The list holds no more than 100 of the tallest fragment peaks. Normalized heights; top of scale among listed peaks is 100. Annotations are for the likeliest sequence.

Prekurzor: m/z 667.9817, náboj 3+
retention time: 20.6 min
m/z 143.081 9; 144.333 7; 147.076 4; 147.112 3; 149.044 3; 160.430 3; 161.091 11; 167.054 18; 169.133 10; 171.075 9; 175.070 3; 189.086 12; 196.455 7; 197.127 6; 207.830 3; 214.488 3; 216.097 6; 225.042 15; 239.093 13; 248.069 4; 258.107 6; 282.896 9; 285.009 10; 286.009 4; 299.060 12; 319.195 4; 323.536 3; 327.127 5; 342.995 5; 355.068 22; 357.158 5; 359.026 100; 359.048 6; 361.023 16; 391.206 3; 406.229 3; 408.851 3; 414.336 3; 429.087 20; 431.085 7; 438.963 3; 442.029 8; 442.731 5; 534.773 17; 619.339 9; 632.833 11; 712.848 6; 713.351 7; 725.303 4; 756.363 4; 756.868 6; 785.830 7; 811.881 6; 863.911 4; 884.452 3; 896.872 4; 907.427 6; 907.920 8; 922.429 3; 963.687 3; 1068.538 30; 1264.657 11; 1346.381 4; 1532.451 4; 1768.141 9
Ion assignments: y1+ +K = 147.112 | y3+ +TA = 319.195 | y4+ +S = 406.229 | y7+ +AAA = 619.339 | y9+ +HQ = 884.452 | y9++ = 442.731 | y11+ +PS = 1068.538 | y11++ = 534.773 | y13+ +PV = 1264.657 | y13++ = 632.833 | y14++ +C(+57.02) = 712.848 | y15++ +S = 756.363 | y17++ +SQ = 863.911 | y18++ +S = 907.427 | b2+ +ST = 189.086 | y16-NH3++ = 811.881 | b2-H2O+ = 171.075 | b3-H2O+ = 258.107 | a2+ = 161.091 | int. C(+57.02)PV = 357.158 | y14++ isotope = 713.351 | y15++ isotope = 756.868
ID: STSSQSC(+57.02)PVPSHQAAASTAK
Confidence in the match: 0.99
Formula: C80H132N26O32S
Monoisotopic mass: 2000.9222 Da
Matched intensity: 31%
Protein's organism: Sparus aurata
Order not shown by the fragments: S1-T2, S4-Q5, P8-V9, P10-S11, H12-Q13, T18-A19

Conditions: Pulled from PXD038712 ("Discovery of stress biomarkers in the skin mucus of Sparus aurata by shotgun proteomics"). The material is from Sparus aurata. The sample: material: skin mucus; treatment: repeated net-handling. Protease: trypsin. Data were collected on Q Exactive.